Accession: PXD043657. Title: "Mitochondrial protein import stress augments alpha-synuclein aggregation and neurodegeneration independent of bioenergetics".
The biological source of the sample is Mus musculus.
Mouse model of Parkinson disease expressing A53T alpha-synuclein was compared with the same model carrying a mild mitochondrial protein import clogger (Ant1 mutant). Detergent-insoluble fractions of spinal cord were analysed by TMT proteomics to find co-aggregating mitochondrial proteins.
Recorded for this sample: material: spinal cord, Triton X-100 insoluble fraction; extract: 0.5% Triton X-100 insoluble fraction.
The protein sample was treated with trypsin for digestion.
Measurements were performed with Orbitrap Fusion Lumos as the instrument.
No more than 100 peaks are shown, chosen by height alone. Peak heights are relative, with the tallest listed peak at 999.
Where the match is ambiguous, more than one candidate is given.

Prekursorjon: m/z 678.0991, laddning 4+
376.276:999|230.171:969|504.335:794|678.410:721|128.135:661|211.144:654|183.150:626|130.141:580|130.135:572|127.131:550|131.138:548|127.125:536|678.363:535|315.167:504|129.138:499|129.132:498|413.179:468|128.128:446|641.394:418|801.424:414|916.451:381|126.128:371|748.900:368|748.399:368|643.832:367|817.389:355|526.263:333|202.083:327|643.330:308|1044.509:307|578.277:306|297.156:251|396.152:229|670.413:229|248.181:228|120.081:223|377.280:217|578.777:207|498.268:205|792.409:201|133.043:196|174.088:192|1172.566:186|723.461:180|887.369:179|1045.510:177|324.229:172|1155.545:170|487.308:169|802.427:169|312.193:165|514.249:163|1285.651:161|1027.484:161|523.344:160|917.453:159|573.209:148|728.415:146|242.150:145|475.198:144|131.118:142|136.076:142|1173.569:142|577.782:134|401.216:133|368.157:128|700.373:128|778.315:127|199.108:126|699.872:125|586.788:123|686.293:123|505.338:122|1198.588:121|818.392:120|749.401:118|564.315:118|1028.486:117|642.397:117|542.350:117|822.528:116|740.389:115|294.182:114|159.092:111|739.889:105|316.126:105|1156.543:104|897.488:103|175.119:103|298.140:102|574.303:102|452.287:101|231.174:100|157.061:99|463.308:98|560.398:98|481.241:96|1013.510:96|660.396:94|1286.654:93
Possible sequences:
1. NSLC[Carbamidomethyl]PSGGNILTPLLQQDC[Carbamidomethyl]HQK[TMT6plex], 0.99
PTMs: carbamidomethylation on C4, carbamidomethylation on C19 and a TMT 6/10/11-plex tag on K22
Elemental formula: C111[13C]4H190N33[15N]O37S2
Monoisotopic mass: 2708.3577 Da
Share of listed intensity explained: 77%
Bond coverage: 14 of 21
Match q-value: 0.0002
Precursor neutral mass: 2708.367 Da
What each peak is: 376.276 is y1+, 504.335 is y2+, 641.394 is y3+, 801.424 is y4+, 401.216 is y4++, 916.451 is y5+, 1044.509 is y6+, 1172.566 is y7+, 586.788 is y7++, 1285.651 is y8+, 643.330 is y8++, 699.872 is y9++, 748.399 is y10++, 202.083 is b2+, 315.167 is b3+, 475.198 is b4+, 887.369 is b9+, 487.308 is y2-NH3+, 1027.484 is y6-NH3+, 514.249 is y6-NH3++, 1155.545 is y7-NH3+, 577.782 is y7-H2O++, 578.277 is y7-NH3++, 739.889 is y10-NH3++, 297.156 is b3-H2O+, 298.140 is b3-NH3+, 174.088 is a2+, 183.150 is int PL-CO, 199.108 is int TP, 211.144 is int PL, 242.150 is int LQ, 294.182 is int LTP-H2O, 312.193 is int LTP, 316.126 is int SGGN, 324.229 is int PLL, 413.179 is int PSGGN, 452.287 is int PLLQ, 526.263 is int PSGGNI, 133.043 is imm C(cam), 230.171 is whole tag, 126.128 is tag reporter, 127.125 is tag reporter, 127.131 is tag reporter, 128.128 is tag reporter, 128.135 is tag reporter, 129.132 is tag reporter, 129.138 is tag reporter, 130.135 is tag reporter, 130.141 is tag reporter, 131.138 is tag reporter, 231.174 is whole tag iso1, 377.280 is y1+ iso1, 505.338 is y2+ iso1, 578.777 is y7-NH3++ iso1, 642.397 is y3+ iso1, 643.832 is y8++ iso1, 700.373 is y9++ iso1, 740.389 is y10-NH3++ iso1, 748.900 is y10++ iso1, 749.401 is y10++ iso2, 802.427 is y4+ iso1, 917.453 is y5+ iso1, 1028.486 is y6-NH3+ iso1, 1045.510 is y6+ iso1, 1156.543 is y7-NH3+ iso1, 1173.569 is y7+ iso1, 1286.654 is y8+ iso1